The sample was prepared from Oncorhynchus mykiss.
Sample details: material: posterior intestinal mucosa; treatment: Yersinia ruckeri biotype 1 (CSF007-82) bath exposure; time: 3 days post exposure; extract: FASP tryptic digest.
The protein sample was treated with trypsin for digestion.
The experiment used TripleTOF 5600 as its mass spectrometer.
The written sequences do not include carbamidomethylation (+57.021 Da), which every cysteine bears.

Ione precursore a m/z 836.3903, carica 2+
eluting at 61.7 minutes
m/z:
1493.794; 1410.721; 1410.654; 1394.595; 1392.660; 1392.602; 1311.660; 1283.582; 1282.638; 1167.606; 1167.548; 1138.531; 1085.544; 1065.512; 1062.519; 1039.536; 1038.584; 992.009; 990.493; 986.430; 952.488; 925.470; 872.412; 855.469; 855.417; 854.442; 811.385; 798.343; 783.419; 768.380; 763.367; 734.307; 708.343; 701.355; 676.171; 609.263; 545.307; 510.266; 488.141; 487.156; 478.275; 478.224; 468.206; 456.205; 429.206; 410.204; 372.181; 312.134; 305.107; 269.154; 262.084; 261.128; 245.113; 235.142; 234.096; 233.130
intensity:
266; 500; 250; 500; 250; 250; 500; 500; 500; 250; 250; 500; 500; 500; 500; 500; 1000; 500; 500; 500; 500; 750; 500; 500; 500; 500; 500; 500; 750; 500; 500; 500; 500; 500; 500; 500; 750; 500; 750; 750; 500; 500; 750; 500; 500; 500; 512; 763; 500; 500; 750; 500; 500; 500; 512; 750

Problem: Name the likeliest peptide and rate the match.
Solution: CTQDELAASAFMTVK 99%

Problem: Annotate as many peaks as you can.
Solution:
ion	m/z
b2	262.084
y4	478.275
b4-H2O	487.156
b4-NH3	488.141
y7	783.419
y8	854.442
y9	925.470
y10	1038.584
y11	1167.606
y12	1282.638
y13-H2O	1392.660
y13	1410.721

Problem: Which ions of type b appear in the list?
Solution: b2.

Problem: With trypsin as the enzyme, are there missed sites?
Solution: No missed cleavages.

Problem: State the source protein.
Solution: Macrophage-capping protein (A0A8C7PGH3), residues 462 to 476; the same sequence is also encoded elsewhere (other genes: 2).